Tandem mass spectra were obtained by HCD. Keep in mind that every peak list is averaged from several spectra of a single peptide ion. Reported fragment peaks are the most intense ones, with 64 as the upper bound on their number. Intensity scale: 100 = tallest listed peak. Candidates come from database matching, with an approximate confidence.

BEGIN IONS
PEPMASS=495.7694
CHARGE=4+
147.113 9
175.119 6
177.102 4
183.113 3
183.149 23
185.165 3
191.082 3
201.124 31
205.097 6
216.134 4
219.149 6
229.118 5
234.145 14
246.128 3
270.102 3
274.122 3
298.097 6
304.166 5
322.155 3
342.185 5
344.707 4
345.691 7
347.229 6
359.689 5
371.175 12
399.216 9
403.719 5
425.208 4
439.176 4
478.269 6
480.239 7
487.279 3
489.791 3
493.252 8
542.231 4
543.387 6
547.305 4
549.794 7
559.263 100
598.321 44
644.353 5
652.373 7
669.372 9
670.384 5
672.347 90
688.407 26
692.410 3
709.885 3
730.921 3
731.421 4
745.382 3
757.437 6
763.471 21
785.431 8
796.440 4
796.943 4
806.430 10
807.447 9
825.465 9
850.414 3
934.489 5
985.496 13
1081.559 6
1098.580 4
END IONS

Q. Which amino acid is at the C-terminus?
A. It is lysine (K).

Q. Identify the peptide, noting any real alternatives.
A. RTWDLIPLC[Carbamidomethyl]HPLMLSK
Estimated probability: 0.99

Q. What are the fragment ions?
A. y1 = 147.113, y2 = 234.145, y3 = 347.229, y4 = 478.269, y6 = 688.407, y6++ = 344.707, y7 = 825.465, y8 = 985.496, y8++ = 493.252, y9 = 1098.580, y9++ = 549.794, y10++ = 598.321, y10+++ = 399.216, b4 = 559.263, b5 = 672.347, b6 = 785.431, y2-H2O = 216.134, y7-H2O = 807.447, y9-NH3 = 1081.559, b4-NH3 = 542.231, a5 = 644.353, a6 = 757.437, LS-H2O internal = 183.113, LS internal = 201.124, DL internal = 229.118, LC[Carbamidomethyl]-CO internal = 246.128, C[Carbamidomethyl]H-CO internal = 270.102, LC[Carbamidomethyl] internal = 274.122, C[Carbamidomethyl]H internal = 298.097, PLM internal = 342.185, PLC[Carbamidomethyl] internal = 371.175